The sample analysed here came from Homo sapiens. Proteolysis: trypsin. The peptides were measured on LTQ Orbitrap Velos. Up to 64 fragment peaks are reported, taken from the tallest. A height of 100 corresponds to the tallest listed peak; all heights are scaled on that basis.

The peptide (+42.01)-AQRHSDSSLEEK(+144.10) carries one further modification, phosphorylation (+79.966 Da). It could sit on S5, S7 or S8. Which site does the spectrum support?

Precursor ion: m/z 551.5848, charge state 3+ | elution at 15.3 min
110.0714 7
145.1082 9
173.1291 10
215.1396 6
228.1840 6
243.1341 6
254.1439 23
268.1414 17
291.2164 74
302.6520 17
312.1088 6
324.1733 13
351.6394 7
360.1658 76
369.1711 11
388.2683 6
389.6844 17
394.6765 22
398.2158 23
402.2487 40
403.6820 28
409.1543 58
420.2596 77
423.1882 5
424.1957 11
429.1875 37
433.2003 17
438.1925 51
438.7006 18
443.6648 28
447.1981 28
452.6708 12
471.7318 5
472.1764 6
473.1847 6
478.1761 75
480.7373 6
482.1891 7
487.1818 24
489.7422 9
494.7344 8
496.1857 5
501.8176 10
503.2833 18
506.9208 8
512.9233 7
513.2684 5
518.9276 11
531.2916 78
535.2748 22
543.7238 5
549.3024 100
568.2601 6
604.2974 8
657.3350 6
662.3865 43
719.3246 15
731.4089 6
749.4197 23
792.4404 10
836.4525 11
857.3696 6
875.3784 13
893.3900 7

Looking at b5²⁺ at 351.6394, b6²⁺ at 409.1543 and y6 at 836.4525, the match is with S5, not with S7. The fragment evidence, b6²⁺ at 409.1543, b7²⁺ at 452.6708 and y5 at 749.4197, agrees with S5 but not with S8. The answer is S5, corresponding to (+42.01)-AQRHS(+79.97)DSSLEEK(+144.10).

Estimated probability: 99%
Fragment matches: y3 = 549.30; y3-H2O = 531.29; y2 = 420.26; b6-H3PO4²⁺ = 360.17; y1 = 291.22; b6²⁺ = 409.15; y4 = 662.39; y2-H2O = 402.25; b8-H3PO4²⁺ = 447.20; b7-H2O²⁺ = 443.66; b7-H3PO4²⁺ = 403.68; b8-H2O²⁺ = 487.18; y5 = 749.42; b3 = 398.22; b4 = 535.27; b5-H3PO4²⁺ = 302.65; b4²⁺ = 268.14; b6-H3PO4 = 719.32; b7²⁺ = 452.67; y6 = 836.45; p-H3PO4³⁺ = 518.93; intact tag = 145.11; b5-H3PO4 = 604.30; imm H = 110.07; b8-H3PO4 = 893.39; b5²⁺ = 351.64; y10-H3PO4²⁺ = 657.34; internal LE-CO = 215.14; b10-H3PO4²⁺ = 568.26; internal LE = 243.13; y5-H2O = 731.41; b9-H2O²⁺ = 543.72; b8²⁺ = 496.19